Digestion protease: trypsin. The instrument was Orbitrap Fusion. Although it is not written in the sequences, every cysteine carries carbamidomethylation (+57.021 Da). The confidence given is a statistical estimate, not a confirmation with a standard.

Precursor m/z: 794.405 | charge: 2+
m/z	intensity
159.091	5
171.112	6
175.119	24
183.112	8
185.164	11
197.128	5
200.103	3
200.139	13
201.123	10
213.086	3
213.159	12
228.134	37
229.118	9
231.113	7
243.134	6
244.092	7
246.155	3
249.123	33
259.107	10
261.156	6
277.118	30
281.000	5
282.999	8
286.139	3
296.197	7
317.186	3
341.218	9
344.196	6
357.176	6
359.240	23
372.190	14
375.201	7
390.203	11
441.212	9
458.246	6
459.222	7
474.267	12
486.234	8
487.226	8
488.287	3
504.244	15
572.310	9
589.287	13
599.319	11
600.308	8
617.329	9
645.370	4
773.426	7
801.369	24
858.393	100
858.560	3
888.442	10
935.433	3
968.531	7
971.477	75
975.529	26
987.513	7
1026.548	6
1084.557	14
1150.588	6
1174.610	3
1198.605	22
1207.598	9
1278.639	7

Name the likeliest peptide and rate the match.
EFLNILGPDDDIAR, probability 0.99

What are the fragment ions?
int LG at 171.11; y1 at 175.12; int LN-28 at 200.14; int DI-28 at 201.12; int PD at 213.09; int LN at 228.13; int DI at 229.12; y2 at 246.16; a2 at 249.12; b2-18 at 259.11; b2 at 277.12; int LNI at 341.22; y3 at 359.24; b3-18 at 372.19; int FLN at 375.20; b3 at 390.20; y4 at 474.27; int FLNI at 488.29; b4 at 504.24; y5 at 589.29; b5-18 at 599.32; b5 at 617.33; y7 at 801.37; y8 at 858.39; y9 at 971.48; y10 at 1084.56; y11 at 1198.61

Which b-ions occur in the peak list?
b2, b3, b4 and b5.

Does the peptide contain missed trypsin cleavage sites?
None.